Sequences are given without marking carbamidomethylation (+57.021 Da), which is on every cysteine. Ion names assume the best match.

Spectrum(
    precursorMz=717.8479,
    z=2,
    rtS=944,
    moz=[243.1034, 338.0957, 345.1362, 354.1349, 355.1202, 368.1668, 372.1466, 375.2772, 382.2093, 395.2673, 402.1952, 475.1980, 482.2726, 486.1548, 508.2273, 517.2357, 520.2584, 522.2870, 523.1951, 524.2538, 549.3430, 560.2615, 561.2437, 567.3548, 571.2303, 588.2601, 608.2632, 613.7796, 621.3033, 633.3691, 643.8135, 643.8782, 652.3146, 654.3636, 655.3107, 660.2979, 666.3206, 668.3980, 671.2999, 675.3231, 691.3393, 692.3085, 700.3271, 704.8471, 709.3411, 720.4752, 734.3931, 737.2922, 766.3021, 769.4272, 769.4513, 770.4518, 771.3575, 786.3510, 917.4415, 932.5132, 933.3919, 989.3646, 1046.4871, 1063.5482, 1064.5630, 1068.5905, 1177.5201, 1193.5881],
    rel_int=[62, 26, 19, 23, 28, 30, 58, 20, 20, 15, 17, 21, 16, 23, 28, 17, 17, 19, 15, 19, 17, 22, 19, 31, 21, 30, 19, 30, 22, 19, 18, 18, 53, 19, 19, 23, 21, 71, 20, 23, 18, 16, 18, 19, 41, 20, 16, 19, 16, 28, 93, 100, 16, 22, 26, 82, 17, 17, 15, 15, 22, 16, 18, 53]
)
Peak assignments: b(2) (243.1034), b(3)-H2O (354.1349), b(3)-NH3 (355.1202), b(3) (372.1466), b(4)-NH3 (486.1548), b(9)-NH3++ (523.1951), y(5) (567.3548), b(10)++ (588.2601), y(11)-NH3++ (652.3146), y(6) (668.3980), parent-NH3++ (709.3411), y(7) (769.4513), y(8) (932.5132), y(9) (1063.5482)
Sequence: NQEMYTTHGLIK 99%
Chemical formula: C62H99N17O20S | Calculated monoisotopic mass: 1433.6973 Da | Mass error: -11.2 ppm | Intensity explained: 36% | Bonds covered: 7 of 11 | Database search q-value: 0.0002 | Specificity: one end was not made by the enzyme

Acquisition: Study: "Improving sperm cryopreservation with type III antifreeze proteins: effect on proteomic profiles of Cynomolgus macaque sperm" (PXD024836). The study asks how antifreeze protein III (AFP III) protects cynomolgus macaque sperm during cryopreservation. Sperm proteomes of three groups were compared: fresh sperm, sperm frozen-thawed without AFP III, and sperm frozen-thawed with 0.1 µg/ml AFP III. Sample details: organism: Macaca fascicularis; material: sperm. Enzyme: trypsin. What were the spectra measured on? timsTOF Pro.